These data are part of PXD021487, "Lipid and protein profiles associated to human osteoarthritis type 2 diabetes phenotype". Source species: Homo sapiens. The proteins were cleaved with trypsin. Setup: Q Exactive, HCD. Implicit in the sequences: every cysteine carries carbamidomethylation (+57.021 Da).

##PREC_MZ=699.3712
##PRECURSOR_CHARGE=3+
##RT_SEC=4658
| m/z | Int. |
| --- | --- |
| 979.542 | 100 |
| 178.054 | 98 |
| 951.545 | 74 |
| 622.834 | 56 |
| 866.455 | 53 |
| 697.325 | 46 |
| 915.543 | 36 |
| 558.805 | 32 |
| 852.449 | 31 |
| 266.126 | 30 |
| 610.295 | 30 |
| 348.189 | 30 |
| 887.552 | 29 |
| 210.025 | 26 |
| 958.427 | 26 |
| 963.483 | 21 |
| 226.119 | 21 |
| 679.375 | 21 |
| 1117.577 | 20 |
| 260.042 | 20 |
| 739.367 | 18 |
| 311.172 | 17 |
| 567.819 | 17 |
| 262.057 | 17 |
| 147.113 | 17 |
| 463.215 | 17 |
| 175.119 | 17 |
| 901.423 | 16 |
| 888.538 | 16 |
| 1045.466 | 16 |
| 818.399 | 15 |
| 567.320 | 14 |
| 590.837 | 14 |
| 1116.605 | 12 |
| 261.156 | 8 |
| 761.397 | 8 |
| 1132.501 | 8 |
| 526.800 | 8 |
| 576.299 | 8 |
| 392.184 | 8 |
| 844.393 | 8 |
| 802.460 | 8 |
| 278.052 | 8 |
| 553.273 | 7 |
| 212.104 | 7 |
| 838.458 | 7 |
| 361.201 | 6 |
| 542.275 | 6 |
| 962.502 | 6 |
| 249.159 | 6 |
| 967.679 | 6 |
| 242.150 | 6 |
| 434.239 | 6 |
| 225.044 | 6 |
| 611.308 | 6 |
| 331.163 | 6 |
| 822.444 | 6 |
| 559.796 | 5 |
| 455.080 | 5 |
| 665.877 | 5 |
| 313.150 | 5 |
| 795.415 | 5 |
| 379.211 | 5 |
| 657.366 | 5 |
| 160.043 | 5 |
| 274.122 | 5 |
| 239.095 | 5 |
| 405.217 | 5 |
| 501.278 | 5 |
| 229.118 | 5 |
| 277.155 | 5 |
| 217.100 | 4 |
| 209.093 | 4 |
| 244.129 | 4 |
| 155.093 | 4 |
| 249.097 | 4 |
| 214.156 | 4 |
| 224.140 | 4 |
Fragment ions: 147.11 y1; 217.10 a2; 244.13 y2-NH3; 261.16 y2; 331.16 y3-NH3; 348.19 y3; 379.21 internal IHQ; 392.18 internal YLD; 405.22 internal QLY; 463.22 y4; 542.28 internal HQLY; 558.81 b10²⁺; 576.30 y5; 622.83 b11²⁺; 679.38 b12²⁺; 739.37 y6; 795.42 b7; 802.46 b8-CH4SO; 838.46 a8; 852.45 y7; 866.46 b8; 915.54 b9-CH4SO; 951.55 a9; 963.48 y8-NH3; 979.54 b9; 1116.61 b10; 1117.58 y9
Possible peptides:
#1 M[Oxidation]PPRVPTAIHQLYLDSNK: near certain, 98%
Modifications: oxidation on M1 | Theoretical neutral mass: 2095.0884 Da | Source protein: Prolargin (PRELP, P51888) | Position in protein: 236-253